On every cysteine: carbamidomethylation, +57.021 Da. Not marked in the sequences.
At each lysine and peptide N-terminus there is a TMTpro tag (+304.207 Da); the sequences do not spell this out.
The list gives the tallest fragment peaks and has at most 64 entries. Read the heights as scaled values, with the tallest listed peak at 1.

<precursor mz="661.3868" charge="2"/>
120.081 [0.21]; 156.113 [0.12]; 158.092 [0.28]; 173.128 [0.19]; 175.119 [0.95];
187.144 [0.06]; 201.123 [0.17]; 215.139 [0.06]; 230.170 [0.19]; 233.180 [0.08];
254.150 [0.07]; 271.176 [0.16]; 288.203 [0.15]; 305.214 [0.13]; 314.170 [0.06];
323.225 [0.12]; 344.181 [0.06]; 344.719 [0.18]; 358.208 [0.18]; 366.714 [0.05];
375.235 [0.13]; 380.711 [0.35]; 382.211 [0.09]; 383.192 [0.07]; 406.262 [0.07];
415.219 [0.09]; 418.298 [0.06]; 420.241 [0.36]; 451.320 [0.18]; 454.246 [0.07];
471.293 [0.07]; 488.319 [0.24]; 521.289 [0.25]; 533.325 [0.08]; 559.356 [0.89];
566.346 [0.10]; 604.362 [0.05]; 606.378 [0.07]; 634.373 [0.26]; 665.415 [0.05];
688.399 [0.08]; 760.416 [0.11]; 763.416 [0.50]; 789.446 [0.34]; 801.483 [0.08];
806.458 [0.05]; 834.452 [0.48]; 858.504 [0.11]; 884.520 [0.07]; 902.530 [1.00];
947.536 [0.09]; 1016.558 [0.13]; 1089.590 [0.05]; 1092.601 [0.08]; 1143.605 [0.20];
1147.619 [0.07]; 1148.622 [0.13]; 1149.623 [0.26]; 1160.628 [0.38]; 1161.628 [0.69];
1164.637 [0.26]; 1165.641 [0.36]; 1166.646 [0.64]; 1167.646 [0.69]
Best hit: DTIEALSLR - 0.99
Mods: only the fixed ones | Formula: C51[13C]7H101N13[15N]2O19 | Cleavages seen: 8 of 8 | From protein: Threonine synthase-like 2 (Thnsl2, Q5M7T9) | Measured neutral mass: 1320.759 Da | Stretches of unproven order: none
Ions assigned:
902.53 → y8
175.12 → y1
559.36 → y5
763.42 → b4
834.45 → b5
420.24 → b1
158.09 → y1-NH3
634.37 → b3
521.29 → b2
488.32 → y4
173.13 → int. LS-CO
358.21 → y3-NH3
201.12 → int. LS
271.18 → y2-NH3
288.20 → y2
375.24 → y3
305.21 → cleaved tag
1016.56 → b7-H2O
415.22 → int. TIEA
947.54 → b6
688.40 → y6
801.48 → y7
471.29 → y4-NH3
884.52 → y8-H2O
606.38 → a3
215.14 → int. TI
344.18 → int. TIE
314.17 → int. IEA
187.14 → int. TI-CO
806.46 → a5

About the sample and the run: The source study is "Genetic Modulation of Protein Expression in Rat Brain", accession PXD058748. Species sampled: Rattus norvegicus. The sample: material: whole brain. Protease for the digest: trypsin. Instrument used: Orbitrap Fusion. Fragmentation used: HCD.